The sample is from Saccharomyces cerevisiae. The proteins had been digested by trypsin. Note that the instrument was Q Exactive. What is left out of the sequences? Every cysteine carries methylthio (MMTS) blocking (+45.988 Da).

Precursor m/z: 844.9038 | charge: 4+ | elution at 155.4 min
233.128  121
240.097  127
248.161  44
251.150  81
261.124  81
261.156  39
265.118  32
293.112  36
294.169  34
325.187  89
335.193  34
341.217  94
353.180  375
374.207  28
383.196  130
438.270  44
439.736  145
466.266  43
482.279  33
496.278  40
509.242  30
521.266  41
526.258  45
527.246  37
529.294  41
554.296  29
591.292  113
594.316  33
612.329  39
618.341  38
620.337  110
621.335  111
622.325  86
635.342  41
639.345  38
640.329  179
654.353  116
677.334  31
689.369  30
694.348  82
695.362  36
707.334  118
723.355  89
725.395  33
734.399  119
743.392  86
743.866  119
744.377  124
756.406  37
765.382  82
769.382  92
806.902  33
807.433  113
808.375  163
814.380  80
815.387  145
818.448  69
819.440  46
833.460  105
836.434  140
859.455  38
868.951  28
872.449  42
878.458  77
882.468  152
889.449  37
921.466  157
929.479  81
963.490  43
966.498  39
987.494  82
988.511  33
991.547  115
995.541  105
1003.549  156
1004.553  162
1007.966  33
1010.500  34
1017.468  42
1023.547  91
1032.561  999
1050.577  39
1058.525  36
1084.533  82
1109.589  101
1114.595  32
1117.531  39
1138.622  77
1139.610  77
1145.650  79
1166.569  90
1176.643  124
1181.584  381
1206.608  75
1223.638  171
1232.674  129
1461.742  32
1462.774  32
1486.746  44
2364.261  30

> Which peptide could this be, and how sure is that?
RHPNIM(ox)LIFGSGFGSADDTYPYLTGEWSTK - 99%

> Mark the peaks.
248.16: y(2) | 294.17: b(2) | 325.19: int(PNI) | 335.19: y(3) | 374.21: int(IM(ox)L) | 383.20: b(6)²⁺ | 439.74: b(7)²⁺ | 496.28: b(8)²⁺ | 521.27: y(4) | 591.29: y(10)²⁺ | 618.34: b(5) | 707.33: y(6) | 723.36: y(12)²⁺ | 765.38: b(6) | 806.90: b(15)-H2O²⁺ | 808.38: y(7) | 878.46: b(7) | 921.47: y(8) | 991.55: b(8) | 1007.97: b(19)-H2O²⁺ | 1084.53: y(9) | 1138.62: b(9) | 1181.58: y(10) | 1486.75: b(13)

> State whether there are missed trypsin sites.
Missed after R1; count 1.

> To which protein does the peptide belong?
Fatty acid synthase subunit beta (FAS1, P07149), residues 759 to 788.

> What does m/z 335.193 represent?
The identity of the m/z 335.193 peak is y(3): the last 3 residues (STK), charge 1+.

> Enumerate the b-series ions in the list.
b2, b5, b6, b7, b8, b9 and b13.